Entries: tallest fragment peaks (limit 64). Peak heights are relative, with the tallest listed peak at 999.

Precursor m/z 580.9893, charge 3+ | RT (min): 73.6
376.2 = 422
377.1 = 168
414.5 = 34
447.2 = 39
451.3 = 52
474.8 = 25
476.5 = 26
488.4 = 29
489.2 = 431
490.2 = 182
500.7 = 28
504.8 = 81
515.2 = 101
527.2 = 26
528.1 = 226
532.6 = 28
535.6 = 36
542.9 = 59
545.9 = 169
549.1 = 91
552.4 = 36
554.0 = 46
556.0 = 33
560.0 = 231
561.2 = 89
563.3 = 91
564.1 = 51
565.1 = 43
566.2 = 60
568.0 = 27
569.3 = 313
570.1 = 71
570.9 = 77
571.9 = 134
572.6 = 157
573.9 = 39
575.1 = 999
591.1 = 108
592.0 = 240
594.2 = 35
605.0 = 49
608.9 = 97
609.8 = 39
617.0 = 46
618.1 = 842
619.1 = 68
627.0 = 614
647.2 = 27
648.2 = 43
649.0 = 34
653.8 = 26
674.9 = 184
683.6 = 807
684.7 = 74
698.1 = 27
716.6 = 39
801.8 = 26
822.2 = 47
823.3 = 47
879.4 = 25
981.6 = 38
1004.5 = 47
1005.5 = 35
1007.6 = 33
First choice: [TMT6plex]-DNISYGTNSALK[TMT6plex] [high, 98%]
Mods: a TMT 6/10/11-plex tag on the N-terminus and a TMT 6/10/11-plex tag on K12
Formula: C70[13C]8H127N17[15N]2O25
Precursor error: +0.1 ppm
Bond coverage: 7 of 11
Peak annotations: precursor-H2O³⁺ at 575.1, b11²⁺ at 683.6, b10²⁺ at 627.0, y2 at 489.2, y1 at 376.2, y3 at 560.0, y2 13C at 490.2, b3 at 571.9, b9²⁺ at 591.1, y3 13C at 561.2, b5 at 822.2, y4 at 647.2, b6 at 879.4

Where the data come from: The study's record names Homo sapiens and Mus musculus. The sample: material: hippocampus; tmt channels: Ubqln2 knockout and wild type littermates mixed; method: TMT10-plex SPS-MS3, Orbitrap Fusion; fraction: 5. Protein digestion was performed with trypsin. Peptides were fragmented with CID. The fragment scans are low resolution (about ±0.5 m/z).